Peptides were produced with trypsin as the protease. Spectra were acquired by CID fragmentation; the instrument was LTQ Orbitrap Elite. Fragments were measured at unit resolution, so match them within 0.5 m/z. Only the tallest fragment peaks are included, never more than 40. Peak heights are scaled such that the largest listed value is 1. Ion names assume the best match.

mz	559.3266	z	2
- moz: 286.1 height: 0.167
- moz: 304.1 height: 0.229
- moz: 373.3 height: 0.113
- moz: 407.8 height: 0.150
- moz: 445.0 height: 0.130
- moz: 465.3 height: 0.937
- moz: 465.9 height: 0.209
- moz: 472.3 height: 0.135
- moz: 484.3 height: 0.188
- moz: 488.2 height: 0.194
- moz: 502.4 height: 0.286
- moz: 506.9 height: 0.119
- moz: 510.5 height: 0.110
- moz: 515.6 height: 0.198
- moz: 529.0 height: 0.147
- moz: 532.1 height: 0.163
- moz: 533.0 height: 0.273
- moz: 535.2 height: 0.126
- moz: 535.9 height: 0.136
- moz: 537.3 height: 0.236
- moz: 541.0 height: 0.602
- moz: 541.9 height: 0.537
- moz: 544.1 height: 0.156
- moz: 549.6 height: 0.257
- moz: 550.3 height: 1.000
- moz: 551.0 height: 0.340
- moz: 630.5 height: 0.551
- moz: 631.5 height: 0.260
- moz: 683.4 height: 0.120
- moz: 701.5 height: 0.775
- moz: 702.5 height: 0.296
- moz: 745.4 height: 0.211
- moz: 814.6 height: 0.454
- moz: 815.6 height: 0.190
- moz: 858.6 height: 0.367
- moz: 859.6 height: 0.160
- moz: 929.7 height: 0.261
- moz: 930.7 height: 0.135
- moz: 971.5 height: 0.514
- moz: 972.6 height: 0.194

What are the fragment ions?
y3 +LIK at 373.3 | y4 +E at 502.4 | y5 +K at 630.5 | y6 +A at 701.5 | y7 +L at 814.6 | y7^2+ at 407.8 | y8 +D at 929.7 | y8^2+ at 465.3 | b3 +STD at 304.1 | b5 +LA at 488.2 | b7 +KE at 745.4 | b8 +L at 858.6 | b9 +I at 971.5 | b3-H2O at 286.1 | prec-H2O^2+ at 550.3 | y5 isotope at 631.5 | y6 isotope at 702.5 | y7 isotope at 815.6 | b8 isotope at 859.6 | y8 isotope at 930.7 | b9 isotope at 972.6

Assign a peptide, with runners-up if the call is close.
STDLAKELIK
How sure: 99%

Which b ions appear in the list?
b3, b5, b7, b8 and b9.

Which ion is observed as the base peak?
The signal at m/z 550.3 corresponds to prec-H2O^2+, namely the whole peptide after loss of water.

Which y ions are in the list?
y3, y4, y5, y6, y7 and y8.

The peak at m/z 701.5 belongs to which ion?
m/z 701.5 corresponds to y6, i.e. the last 6 residues (AKELIK), charge 1+.